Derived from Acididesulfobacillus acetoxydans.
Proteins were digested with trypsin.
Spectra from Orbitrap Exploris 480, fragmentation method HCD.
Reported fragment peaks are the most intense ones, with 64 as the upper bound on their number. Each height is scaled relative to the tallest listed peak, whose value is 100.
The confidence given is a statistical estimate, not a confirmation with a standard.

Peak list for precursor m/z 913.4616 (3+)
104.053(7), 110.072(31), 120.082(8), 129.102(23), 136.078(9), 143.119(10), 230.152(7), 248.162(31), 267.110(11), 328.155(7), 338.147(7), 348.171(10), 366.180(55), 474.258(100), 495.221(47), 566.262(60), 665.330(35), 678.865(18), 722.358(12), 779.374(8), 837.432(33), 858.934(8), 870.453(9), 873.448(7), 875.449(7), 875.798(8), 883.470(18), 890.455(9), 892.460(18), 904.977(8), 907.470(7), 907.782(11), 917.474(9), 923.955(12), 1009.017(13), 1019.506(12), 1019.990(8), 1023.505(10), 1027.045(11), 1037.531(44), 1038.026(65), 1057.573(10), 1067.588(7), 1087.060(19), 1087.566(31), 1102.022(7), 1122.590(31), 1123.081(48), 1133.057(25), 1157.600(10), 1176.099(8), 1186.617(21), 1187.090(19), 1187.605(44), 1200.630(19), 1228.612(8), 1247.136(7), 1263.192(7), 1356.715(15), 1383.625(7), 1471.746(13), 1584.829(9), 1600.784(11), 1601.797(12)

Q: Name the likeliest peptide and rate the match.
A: DLHEAVGGIMMLDGIEALRQDPETK
Estimated probability: 99%
Not ruled out: none found

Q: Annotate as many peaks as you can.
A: [(248.16, "y2"), (474.26, "y4"), (873.45, "y7"), (1057.57, "y9"), (1186.62, "y10"), (1356.72, "y12"), (678.87, "y12++"), (1471.75, "y13"), (1584.83, "y14"), (923.96, "y16++"), (1009.02, "y18++"), (1037.53, "y19++"), (1087.06, "y20++"), (1122.59, "y21++"), (1187.09, "y22++"), (366.18, "b3"), (495.22, "b4"), (566.26, "b5"), (665.33, "b6"), (722.36, "b7"), (779.37, "b8"), (892.46, "b9"), (1023.51, "b10"), (1133.06, "b21++"), (129.10, "y1-H2O"), (230.15, "y2-H2O"), (348.17, "b3-H2O"), (907.78, "parent-NH3+++"), (267.11, "int. HE"), (328.16, "int. PET"), (338.15, "int. HEA"), (104.05, "imm M"), (110.07, "imm H"), (1038.03, "y19++ iso1"), (1087.57, "y20++ iso1")]

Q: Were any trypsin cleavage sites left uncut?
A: The peptide has 1, after R19.